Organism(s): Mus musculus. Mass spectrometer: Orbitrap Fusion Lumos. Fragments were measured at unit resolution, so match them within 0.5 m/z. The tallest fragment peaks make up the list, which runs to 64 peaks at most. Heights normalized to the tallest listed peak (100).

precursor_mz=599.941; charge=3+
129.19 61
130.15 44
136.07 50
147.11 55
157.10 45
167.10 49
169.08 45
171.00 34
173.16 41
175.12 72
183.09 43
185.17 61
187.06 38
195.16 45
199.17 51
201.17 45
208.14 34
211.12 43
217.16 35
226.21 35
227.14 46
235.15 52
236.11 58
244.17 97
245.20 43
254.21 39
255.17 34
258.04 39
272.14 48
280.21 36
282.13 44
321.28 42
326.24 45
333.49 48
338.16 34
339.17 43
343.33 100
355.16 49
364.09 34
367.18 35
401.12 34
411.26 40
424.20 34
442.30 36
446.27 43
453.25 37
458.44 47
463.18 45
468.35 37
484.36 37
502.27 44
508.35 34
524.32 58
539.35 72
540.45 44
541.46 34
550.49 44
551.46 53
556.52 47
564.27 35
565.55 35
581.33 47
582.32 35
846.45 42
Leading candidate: SM(+15.99)EVLSVTDGGS(+79.97)PVPAR, 0.95
Chemical formula: C71H121N20O30PS | Calculated monoisotopic mass: 1796.8016 Da | Intensity explained: 17% | Bond coverage: 8 of 16 | Protein: Serine/threonine-protein kinase BRSK2 (Brsk2, Q69Z98) | Position in protein: 383-399 | Protein's organism: Mus musculus | Neutral mass: 1796.801 Da | Order not shown by the fragments: S1-M2, L5-T8, D9-S12, P15-A16
Identified fragments:
* 157.10 = y1-H2O
* 175.12 = y1
* 235.15 = b2
* 343.33 = y3
* 364.09 = b3
* 442.30 = y4
* 463.18 = b4
* 468.35 = y9^2+
* 539.35 = y5